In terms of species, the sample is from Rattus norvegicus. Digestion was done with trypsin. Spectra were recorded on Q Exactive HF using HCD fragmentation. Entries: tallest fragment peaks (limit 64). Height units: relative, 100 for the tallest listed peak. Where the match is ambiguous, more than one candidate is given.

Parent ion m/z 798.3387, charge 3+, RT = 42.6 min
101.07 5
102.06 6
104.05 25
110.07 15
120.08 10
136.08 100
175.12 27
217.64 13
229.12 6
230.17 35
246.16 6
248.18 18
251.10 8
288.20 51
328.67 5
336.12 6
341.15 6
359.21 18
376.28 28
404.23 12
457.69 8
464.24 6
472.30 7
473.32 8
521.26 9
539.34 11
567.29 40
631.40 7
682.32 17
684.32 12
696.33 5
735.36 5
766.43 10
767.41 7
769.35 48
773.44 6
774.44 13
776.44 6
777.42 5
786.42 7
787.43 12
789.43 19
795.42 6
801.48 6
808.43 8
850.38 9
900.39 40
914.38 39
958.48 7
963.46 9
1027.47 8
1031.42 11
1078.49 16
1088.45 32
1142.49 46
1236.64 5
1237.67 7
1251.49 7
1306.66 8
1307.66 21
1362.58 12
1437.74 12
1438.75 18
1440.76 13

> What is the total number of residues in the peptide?
Number of residues: 19.

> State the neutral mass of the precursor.
(m/z − 1.00728) × 3 = 2391.994 Da.

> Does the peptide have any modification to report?
Yes. The peptide carries the following: a TMT 6/10/11-plex tag on the N-terminus and oxidation on M2.

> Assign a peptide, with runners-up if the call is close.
{"[TMT6plex]-SM[Oxidation]GYDDLDYGMMSDYGTAR": "99%"}

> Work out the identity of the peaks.
  104.05 imm(M)
  136.08 imm(Y)
  175.12 y1+
  229.12 internal-DL
  230.17 intact tag
  246.16 y2+
  336.12 internal-GYD
  404.23 y4+
  464.24 b2+
  521.26 b3+
  567.29 y5+
  682.32 y6+
  684.32 b4+
  769.35 y7+
  850.38 b6-CH4SO+
  900.39 y8+
  914.38 b6+
  963.46 b7-CH4SO+
  1027.47 b7+
  1031.42 y9+
  1078.49 b8-CH4SO+
  1088.45 y10+
  1142.49 b8+
  1362.58 b10+

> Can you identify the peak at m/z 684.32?
The annotation at m/z 684.32 is b4+, which stands for the first 4 residues (SMGY), charge 1+.

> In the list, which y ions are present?
y1, y2, y4, y5, y6, y7, y8, y9 and y10.